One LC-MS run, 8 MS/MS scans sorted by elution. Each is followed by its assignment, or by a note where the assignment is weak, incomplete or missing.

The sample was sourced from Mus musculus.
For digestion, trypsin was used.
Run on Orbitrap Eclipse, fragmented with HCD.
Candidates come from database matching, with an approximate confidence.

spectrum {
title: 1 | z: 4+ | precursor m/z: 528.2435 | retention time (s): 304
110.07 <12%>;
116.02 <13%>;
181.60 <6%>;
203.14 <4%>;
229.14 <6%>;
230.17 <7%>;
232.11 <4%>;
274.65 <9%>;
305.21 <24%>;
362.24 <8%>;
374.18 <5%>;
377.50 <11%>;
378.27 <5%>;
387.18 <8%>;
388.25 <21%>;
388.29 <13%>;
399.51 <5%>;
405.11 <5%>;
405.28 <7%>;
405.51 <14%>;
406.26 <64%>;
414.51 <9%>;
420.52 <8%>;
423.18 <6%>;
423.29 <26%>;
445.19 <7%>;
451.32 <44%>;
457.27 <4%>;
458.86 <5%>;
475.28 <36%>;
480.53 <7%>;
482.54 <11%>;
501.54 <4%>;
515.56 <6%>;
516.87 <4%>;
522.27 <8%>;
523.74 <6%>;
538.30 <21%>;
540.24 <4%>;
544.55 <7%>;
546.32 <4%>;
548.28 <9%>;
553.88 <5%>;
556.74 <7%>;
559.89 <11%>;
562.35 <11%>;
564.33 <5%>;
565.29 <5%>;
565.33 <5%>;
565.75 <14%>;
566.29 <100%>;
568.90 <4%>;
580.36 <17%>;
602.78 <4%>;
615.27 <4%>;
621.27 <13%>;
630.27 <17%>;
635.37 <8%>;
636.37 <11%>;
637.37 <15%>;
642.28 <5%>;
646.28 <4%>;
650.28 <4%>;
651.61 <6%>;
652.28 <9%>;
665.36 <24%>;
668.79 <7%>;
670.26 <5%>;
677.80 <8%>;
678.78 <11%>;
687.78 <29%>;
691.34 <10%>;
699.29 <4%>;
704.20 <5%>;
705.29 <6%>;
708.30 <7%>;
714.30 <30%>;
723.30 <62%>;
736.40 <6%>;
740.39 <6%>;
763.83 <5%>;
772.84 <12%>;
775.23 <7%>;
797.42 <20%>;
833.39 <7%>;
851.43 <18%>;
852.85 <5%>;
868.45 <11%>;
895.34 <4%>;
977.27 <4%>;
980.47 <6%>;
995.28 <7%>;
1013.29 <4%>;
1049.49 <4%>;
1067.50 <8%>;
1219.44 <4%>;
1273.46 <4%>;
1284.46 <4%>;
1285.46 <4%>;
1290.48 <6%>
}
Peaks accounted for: none
Possible sequences: no peptide assigned
Neutral mass: 2108.945 Da

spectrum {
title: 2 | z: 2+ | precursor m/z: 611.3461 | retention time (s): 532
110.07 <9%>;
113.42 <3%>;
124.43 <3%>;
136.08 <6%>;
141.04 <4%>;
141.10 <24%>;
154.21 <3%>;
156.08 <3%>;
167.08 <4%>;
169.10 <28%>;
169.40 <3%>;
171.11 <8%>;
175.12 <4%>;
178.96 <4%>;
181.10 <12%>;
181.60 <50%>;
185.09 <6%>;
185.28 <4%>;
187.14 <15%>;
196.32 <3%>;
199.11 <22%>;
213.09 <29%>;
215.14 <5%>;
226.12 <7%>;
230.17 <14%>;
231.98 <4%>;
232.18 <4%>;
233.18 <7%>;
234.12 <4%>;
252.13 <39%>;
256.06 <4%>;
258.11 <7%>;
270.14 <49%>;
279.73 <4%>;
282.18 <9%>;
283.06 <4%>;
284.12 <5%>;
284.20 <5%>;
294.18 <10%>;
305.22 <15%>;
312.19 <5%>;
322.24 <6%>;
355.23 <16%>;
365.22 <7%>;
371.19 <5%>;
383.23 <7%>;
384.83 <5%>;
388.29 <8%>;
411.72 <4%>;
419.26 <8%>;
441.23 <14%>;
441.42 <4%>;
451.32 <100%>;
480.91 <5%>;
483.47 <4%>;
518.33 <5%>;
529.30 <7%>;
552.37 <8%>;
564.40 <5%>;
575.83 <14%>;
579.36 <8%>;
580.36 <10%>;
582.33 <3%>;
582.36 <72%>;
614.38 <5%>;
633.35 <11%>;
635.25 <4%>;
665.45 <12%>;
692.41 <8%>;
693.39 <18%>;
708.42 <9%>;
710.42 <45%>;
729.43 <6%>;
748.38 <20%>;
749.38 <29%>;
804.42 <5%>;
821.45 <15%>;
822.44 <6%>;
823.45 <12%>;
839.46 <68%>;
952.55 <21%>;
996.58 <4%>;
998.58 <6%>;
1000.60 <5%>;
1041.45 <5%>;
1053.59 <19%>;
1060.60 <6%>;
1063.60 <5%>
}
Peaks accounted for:
451.32 → y1
582.36 → y2
710.42 → y3
839.46 → y4
952.55 → y5
1053.59 → y6
575.83 → y7²⁺
169.10 → b2
270.14 → b3
383.23 → b4
692.41 → y3-H2O
693.39 → y3-NH3
821.45 → y4-H2O
822.44 → y4-NH3
411.72 → y4-NH3²⁺
252.13 → b3-H2O
365.22 → b4-H2O
141.10 → a2
355.23 → a4
171.11 → internal PT-CO
181.10 → internal PT-H2O
187.14 → internal TI-CO
199.11 → internal PT
215.14 → internal TI
258.11 → internal EQ
294.18 → internal PTI-H2O
312.19 → internal PTI
371.19 → internal IEQ
441.23 → internal PTIE
305.22 → intact tag
Possible sequences: {"APTIEQMK[TMTpro]": 0.99}
Formula: C47[13C]7H93N11[15N]2O16S; Precursor mass error: +1.4 ppm; Neutral mass: 1220.678 Da; Residues whose order the peaks leave open: none

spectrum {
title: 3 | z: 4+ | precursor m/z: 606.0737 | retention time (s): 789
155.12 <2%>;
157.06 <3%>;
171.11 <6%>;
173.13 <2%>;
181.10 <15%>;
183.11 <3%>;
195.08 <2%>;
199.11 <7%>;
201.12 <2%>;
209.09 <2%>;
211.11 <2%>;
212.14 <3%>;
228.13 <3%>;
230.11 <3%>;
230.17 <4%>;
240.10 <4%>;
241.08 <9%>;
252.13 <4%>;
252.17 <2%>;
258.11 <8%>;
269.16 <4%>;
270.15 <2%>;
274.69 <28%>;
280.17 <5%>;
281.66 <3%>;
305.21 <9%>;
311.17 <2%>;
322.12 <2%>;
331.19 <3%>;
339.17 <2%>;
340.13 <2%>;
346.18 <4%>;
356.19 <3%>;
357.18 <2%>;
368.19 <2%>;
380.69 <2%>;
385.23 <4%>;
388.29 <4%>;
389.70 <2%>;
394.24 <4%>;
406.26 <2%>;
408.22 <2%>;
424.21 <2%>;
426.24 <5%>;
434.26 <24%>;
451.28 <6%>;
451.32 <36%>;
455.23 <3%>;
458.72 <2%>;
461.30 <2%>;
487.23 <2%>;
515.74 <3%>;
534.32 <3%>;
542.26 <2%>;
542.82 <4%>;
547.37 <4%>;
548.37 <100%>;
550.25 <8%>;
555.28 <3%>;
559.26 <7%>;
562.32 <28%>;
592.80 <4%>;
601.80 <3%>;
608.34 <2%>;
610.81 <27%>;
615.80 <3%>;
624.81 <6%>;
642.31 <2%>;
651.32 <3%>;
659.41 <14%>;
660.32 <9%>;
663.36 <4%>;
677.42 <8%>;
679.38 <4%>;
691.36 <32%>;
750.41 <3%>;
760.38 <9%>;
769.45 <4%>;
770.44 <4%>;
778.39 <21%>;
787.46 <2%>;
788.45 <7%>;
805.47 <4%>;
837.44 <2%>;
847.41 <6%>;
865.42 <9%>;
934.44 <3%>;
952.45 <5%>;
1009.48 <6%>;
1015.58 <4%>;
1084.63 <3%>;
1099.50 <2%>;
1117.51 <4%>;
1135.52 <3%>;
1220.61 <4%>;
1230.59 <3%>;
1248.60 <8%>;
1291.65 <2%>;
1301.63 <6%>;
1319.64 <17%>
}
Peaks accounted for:
451.32 → y1
548.37 → y2
274.69 → y2²⁺
677.42 → y3
805.47 → y4
434.26 → b1
562.32 → b2
691.36 → b3
778.39 → b4
865.42 → b5
952.45 → b6
1009.48 → b7
1135.52 → b9
1248.60 → b10
1319.64 → b11
659.41 → y3-H2O
787.46 → y4-H2O
788.45 → y4-NH3
394.24 → y4-H2O²⁺
1084.63 → y7-H2O
542.82 → y7-H2O²⁺
760.38 → b4-H2O
847.41 → b5-H2O
934.44 → b6-H2O
1117.51 → b9-H2O
1230.59 → b10-H2O
1301.63 → b11-H2O
406.26 → a1
534.32 → a2
663.36 → a3
1220.61 → a10
1291.65 → a11
155.12 → internal S[Dehydrated]L-CO
171.11 → internal PT-CO
173.13 → internal TV-CO
181.10 → internal PT-H2O
183.11 → internal S[Dehydrated]L
199.11 → internal PT
201.12 → internal TV
228.13 → internal VQ
230.11 → internal QE-CO
240.10 → internal QE-H2O
252.13 → internal APT-H2O
258.11 → internal QE
270.15 → internal APT
311.17 → internal GS[Dehydrated]LA
339.17 → internal VQE-H2O
357.18 → internal VQE
426.24 → internal PTVQ
555.28 → internal PTVQE
305.21 → intact tag
Possible sequences: {"[TMTpro]-EQESSSGGS[Dehydrated]LAPTVQEPK[TMTpro]": 0.85}
Formula: C91[13C]14H171N23[15N]4O37; Precursor mass error: -1.0 ppm; Neutral mass: 2420.266 Da; Residues whose order the peaks leave open: G8-S9, P12-V14

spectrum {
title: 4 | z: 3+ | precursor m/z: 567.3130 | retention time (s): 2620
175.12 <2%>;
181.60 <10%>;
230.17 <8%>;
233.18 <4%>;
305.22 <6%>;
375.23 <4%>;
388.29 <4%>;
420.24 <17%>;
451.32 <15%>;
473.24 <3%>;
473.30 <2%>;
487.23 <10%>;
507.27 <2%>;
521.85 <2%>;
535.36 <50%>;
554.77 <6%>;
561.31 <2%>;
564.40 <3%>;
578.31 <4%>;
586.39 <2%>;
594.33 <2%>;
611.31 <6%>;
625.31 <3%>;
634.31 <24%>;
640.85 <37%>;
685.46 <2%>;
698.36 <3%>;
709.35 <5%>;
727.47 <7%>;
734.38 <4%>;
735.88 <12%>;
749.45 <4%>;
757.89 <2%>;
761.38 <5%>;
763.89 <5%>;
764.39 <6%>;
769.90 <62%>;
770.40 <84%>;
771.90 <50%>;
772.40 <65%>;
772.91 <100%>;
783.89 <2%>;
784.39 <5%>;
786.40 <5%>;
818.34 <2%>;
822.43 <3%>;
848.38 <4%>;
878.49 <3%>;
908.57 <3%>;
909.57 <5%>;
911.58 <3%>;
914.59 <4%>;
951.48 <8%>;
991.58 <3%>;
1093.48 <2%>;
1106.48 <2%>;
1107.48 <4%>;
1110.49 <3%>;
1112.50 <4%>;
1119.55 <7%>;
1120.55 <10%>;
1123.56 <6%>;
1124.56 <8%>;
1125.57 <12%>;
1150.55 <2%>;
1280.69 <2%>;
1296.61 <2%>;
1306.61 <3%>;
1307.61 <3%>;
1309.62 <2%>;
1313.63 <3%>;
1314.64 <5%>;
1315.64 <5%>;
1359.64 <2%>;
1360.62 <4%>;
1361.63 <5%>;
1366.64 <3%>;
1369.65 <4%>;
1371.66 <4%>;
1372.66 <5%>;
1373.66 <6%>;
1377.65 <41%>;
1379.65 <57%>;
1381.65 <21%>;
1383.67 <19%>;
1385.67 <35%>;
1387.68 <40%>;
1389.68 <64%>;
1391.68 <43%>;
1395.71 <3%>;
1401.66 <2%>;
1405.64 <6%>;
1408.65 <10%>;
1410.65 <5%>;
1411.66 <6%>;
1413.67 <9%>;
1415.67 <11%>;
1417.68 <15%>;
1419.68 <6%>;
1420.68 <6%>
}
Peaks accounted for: none
Possible sequences: unidentified
Neutral mass: 1698.917 Da

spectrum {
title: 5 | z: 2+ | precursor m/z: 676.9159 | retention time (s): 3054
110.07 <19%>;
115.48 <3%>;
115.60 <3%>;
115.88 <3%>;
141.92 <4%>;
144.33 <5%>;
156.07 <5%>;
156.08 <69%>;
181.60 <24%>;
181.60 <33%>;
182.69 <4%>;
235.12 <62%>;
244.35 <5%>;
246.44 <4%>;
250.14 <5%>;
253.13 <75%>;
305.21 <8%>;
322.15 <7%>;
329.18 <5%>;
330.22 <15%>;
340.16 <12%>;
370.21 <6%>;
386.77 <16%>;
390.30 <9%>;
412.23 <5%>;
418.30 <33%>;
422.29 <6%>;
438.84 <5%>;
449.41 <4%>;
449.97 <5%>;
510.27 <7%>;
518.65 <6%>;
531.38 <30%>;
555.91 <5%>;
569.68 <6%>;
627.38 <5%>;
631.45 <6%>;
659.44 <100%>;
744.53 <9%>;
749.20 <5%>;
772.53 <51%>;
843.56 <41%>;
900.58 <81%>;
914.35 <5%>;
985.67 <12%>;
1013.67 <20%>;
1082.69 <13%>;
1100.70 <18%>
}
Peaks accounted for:
156.08 → y1
253.13 → y2
340.16 → y3
510.27 → y5
418.30 → b1
531.38 → b2
659.44 → b3
772.53 → b4
843.56 → b5
900.58 → b6
1013.67 → b7
1100.70 → b8
235.12 → y2-H2O
322.15 → y3-H2O
1082.69 → b8-H2O
390.30 → a1
631.45 → a3
744.53 → a4
985.67 → a7
329.18 → internal AGIS
370.21 → internal QIAG
110.07 → immonium H
305.21 → intact tag
Possible sequences: {"[TMTpro]-LLQIAGISPH": 0.99}
Formula: C56[13C]7H106N14[15N]2O16; Precursor mass error: +1.8 ppm; Neutral mass: 1351.817 Da; Residues whose order the peaks leave open: none

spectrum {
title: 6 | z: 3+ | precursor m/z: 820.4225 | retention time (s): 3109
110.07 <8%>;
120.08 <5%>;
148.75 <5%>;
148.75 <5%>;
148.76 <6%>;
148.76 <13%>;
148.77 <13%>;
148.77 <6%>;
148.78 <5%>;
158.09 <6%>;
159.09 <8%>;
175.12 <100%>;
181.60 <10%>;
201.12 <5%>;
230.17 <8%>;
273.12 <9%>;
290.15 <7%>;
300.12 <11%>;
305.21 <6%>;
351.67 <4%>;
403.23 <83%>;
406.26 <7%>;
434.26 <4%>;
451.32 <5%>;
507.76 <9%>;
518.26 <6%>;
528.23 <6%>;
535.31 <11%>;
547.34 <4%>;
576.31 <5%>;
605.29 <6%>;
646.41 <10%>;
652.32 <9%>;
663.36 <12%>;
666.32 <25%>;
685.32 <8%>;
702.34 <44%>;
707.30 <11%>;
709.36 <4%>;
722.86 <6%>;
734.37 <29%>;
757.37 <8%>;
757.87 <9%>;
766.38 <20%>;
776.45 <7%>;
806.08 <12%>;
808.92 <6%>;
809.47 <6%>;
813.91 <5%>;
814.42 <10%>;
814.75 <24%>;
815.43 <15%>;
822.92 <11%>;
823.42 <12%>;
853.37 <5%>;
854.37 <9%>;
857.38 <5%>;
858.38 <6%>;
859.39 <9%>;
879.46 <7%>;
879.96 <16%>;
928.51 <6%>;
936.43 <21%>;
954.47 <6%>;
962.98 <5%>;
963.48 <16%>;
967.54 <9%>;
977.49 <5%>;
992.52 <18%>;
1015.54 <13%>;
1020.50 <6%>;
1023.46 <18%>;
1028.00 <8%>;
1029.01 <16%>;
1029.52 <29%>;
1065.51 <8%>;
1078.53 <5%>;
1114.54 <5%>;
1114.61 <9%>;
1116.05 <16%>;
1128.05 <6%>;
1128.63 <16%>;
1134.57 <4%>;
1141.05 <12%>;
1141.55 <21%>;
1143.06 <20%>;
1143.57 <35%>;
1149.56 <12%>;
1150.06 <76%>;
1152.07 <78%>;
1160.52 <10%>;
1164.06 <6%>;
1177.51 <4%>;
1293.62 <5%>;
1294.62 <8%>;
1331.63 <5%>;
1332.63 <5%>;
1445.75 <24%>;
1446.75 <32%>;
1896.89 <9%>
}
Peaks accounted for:
175.12 → y1
290.15 → y2
403.23 → y3
518.26 → y4
605.29 → y5
702.34 → y6
351.67 → y6²⁺
815.43 → y7
928.51 → y8
1015.54 → y9
1128.63 → y10
1445.75 → y13
962.98 → y17²⁺
406.26 → b1
535.31 → b2
663.36 → b3
776.45 → b4
1331.63 → b9
158.09 → y1-NH3
273.12 → y2-NH3
685.32 → y6-NH3
954.47 → y17-NH3²⁺
814.42 → parent-H2O³⁺
814.75 → parent-NH3³⁺
300.12 → internal PSD
528.23 → internal PSDID
305.21 → intact tag
1332.63 → b9 iso1
1446.75 → y13 iso1
Possible sequences: {"[TMTpro]-TEQLTDSTEISLLPSDIDR with a sodium ion in place of a proton (+21.982 Da); the site is not settled": 0.90}
Neutral mass: 2458.246 Da

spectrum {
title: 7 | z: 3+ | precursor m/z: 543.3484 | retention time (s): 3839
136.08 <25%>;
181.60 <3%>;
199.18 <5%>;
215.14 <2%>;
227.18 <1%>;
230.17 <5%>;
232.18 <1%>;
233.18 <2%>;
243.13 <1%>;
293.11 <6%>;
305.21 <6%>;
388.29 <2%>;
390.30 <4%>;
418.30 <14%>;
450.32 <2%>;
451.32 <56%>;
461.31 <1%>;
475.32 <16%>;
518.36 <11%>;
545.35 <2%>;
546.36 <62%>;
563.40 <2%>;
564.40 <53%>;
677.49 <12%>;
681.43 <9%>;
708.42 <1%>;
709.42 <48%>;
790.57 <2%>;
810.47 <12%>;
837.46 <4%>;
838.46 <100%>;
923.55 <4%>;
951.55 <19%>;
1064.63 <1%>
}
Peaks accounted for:
451.32 → y1
564.40 → y2
677.49 → y3
790.57 → y4
418.30 → b1
475.32 → b2
546.36 → b3
709.42 → b4
838.46 → b5
951.55 → b6
1064.63 → b7
390.30 → a1
518.36 → a3
681.43 → a4
810.47 → a5
923.55 → a6
199.18 → internal LL-CO
215.14 → internal EL-CO
227.18 → internal LL
243.13 → internal EL
293.11 → internal YE
136.08 → immonium Y
305.21 → intact tag
Possible sequences: {"[TMTpro]-LGAYELLLK[TMTpro]": 0.99}
Formula: C65[13C]14H132N12[15N]4O19; Precursor mass error: +1.7 ppm; Neutral mass: 1627.023 Da; Residues whose order the peaks leave open: none

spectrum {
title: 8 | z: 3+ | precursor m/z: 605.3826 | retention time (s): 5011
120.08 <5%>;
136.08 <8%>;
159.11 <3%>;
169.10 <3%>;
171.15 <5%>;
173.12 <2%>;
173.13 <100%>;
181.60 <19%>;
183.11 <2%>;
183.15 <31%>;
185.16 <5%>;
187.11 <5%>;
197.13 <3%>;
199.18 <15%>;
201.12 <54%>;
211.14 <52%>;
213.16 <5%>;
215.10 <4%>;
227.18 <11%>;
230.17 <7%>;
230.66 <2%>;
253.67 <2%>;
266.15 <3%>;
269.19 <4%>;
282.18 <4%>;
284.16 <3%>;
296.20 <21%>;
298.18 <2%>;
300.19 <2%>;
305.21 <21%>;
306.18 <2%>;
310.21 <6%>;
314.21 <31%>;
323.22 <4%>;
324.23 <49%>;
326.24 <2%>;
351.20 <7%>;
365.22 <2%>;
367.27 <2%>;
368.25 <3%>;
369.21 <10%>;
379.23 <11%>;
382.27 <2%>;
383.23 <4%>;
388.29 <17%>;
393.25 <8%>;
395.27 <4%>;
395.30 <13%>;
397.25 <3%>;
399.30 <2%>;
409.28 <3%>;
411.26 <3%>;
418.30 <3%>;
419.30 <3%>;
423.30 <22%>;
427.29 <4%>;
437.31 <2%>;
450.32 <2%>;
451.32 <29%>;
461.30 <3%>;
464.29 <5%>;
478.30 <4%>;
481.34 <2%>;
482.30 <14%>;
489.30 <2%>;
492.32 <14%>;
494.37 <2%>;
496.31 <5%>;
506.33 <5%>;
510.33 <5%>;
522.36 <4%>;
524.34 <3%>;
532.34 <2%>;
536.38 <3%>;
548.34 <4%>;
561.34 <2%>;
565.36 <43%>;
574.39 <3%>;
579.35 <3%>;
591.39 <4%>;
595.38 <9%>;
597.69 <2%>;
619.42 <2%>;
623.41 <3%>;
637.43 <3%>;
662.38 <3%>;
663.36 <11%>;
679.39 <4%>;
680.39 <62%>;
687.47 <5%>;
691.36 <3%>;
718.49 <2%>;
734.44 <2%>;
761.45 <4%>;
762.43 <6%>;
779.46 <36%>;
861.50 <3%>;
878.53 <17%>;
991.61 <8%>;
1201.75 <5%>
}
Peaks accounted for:
451.32 → y1
565.36 → y2
680.39 → y3
779.46 → y4
878.53 → y5
991.61 → y6
496.31 → y6²⁺
1201.75 → y8
201.12 → b2
314.21 → b3
427.29 → b4
548.34 → y2-NH3
662.38 → y3-H2O
663.36 → y3-NH3
761.45 → y4-H2O
762.43 → y4-NH3
861.50 → y5-NH3
183.11 → b2-H2O
296.20 → b3-H2O
409.28 → b4-H2O
595.38 → b6-H2O
173.13 → a2
399.30 → a4
159.11 → internal SV-CO
169.10 → internal SV-H2O
183.15 → internal PL-CO
185.16 → internal LV-CO
187.11 → internal SV
197.13 → internal VP
199.18 → internal IL-CO
211.14 → internal PL
213.16 → internal LV
215.10 → internal VD
227.18 → internal IL
266.15 → internal SVP-H2O
282.18 → internal LSV-H2O
284.16 → internal SVP
300.19 → internal LSV
310.21 → internal VPL
324.23 → internal PLL
326.24 → internal LLV
397.25 → internal LSVP
423.30 → internal VPLL
522.36 → internal PLLVV
305.21 → intact tag
Possible sequences: {"SILLSVPLLVVDNK[TMTpro]": 0.99}
Formula: C78[13C]7H149N17[15N]2O23; Precursor mass error: +0.6 ppm; Neutral mass: 1813.126 Da; Residues whose order the peaks leave open: S1-I2, S5-V6, P7-L8